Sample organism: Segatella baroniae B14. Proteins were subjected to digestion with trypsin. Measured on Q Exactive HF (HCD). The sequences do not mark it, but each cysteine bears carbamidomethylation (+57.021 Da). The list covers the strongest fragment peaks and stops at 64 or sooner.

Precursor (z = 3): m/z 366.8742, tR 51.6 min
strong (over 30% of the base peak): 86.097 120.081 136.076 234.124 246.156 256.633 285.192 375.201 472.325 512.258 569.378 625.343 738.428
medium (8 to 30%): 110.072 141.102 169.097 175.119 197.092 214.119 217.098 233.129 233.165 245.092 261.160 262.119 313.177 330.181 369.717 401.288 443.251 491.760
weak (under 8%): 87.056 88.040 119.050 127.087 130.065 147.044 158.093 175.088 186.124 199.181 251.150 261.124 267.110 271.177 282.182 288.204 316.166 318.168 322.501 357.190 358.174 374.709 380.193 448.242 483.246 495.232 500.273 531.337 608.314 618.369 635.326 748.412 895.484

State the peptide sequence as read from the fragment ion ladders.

The neutral mass is 1097.601 Da for the 3+ precursor at m/z 366.8742.

y ladder from the C-terminus, baseline water + proton = 19.018:
y1 175.119: +156.101 = R
y2 246.156: +71.037 = A
y3 375.201: +129.045 = E
y4 512.258: +137.057 = H
y5 625.343: +113.085 = L/I
y6 738.428: +113.085 = L/I
What is left from the last y ion to MH+: 360.18 = a gap that this step does not resolve

From these steps alone: [360.18 Da]LLHEAR. Mass does not tell L from I, so L stands for either.

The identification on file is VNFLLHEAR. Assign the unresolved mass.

360.18: VNF, 360.180 by calculation
Peptide mass: 1097.598 Da (calculated).

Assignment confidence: high, 99%
Marked peaks: 86.10 (imm(L/I)), 87.06 (imm(N)), 110.07 (imm(H)), 120.08 (imm(F)), 158.09 (y1-17), 175.12 (y1), 186.12 (a2), 197.09 (b2-17), 214.12 (b2), 233.17 (internal FL-28), 234.12 (internal NF-28), 246.16 (y2), 251.15 (internal LH), 256.63 (y4^2), 261.16 (internal FL), 262.12 (internal NF), 267.11 (internal HE), 313.18 (y5^2), 357.19 (y3-18), 358.17 (y3-17), 369.72 (y6^2), 375.20 (y3), 380.19 (internal LHE), 443.25 (y7^2), 491.76 (y8-17^2), 495.23 (y4-17), 500.27 (y8^2), 512.26 (y4), 608.31 (y5-17), 625.34 (y5), 738.43 (y6)